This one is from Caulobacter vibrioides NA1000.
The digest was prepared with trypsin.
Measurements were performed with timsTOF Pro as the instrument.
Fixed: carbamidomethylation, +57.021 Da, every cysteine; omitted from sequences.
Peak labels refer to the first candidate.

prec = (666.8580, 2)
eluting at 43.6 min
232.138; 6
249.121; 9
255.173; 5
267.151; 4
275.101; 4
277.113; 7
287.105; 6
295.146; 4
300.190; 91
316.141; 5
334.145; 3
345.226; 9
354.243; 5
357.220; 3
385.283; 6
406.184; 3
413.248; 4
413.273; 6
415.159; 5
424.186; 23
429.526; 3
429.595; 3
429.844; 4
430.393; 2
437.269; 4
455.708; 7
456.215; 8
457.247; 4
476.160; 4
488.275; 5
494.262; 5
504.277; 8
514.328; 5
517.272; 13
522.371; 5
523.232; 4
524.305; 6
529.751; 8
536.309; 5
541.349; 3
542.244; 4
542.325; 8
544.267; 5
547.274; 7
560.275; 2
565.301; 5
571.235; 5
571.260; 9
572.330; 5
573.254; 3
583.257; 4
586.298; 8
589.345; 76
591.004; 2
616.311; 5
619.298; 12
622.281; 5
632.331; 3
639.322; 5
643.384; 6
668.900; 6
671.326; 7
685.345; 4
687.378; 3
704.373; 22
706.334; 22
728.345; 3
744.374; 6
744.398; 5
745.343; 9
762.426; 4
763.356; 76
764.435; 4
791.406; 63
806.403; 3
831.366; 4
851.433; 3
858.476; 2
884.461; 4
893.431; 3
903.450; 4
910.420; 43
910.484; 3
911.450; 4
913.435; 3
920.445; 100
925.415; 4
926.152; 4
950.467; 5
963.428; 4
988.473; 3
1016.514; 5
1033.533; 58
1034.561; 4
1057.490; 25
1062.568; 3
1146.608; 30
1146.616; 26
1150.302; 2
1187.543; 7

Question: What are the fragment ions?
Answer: {"y2": 232.14, "b3": 300.19, "y3": 345.23, "a4": 385.28, "b4": 413.27, "a5": 514.33, "y9²⁺": 517.27, "b5-H2O": 524.31, "b5": 542.33, "y10-NH3²⁺": 565.30, "y5-NH3": 572.33, "y5": 589.35, "y6": 704.37, "b7": 744.37, "y7": 791.41, "y8": 920.45, "y9-NH3": 1016.51, "y9": 1033.53, "y10": 1146.62}

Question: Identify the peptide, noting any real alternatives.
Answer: SVLIESDPFLGR (very high)

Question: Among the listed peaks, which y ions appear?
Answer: y2, y3, y5, y6, y7, y8, y9 and y10.